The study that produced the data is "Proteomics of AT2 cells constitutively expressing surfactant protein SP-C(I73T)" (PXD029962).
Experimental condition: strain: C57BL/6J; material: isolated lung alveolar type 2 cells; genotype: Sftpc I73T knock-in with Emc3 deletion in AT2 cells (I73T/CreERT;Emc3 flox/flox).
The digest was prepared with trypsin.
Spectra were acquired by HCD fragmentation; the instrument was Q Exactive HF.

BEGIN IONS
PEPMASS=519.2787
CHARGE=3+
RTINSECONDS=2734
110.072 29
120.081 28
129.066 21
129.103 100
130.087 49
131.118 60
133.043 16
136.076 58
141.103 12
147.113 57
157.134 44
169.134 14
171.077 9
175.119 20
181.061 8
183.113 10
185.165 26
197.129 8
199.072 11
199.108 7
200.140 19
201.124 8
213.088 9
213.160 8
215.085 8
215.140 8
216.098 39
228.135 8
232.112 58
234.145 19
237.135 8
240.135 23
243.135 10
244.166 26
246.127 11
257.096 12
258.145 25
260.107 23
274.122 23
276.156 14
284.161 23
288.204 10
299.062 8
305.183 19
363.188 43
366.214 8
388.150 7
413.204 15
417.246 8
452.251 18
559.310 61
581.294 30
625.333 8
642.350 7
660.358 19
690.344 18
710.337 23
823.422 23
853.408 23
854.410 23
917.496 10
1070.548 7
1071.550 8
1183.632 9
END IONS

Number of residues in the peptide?
Length: 13 residues.

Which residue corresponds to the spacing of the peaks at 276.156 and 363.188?
The peaks are 87.032 apart, matching serine (S) with residue mass 87.032.

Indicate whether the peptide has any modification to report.
Yep: carbamidomethylation on C2 and oxidation on H5.

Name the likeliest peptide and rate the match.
{"LC[+57.0215]VLH[+15.9949]EKTPVSEK": "90%"}

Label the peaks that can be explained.
y1 (147.113), y2 (276.156), y3 (363.188), y5 (559.310), y6 (660.358), y8 (917.496), y9 (1070.548), y10 (1183.632), b2 (274.122), y1-H2O (129.103), y1-NH3 (130.087), y2-H2O (258.145), y6-H2O (642.350), a2 (246.127), internal PVS (284.161), internal VLH[+15.9949] (366.214), internal PVSE (413.204), H immonium (110.072), C(cam) immonium (133.043), y9+i (1071.550)

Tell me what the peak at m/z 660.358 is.
That peak, m/z 660.358, is y6: the last 6 residues (TPVSEK), charge 1+.

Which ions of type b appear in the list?
b2.

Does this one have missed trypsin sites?
1, namely after K7.

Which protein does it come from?
Albumin (ALB, P02769, Bos taurus), residues 483 to 495.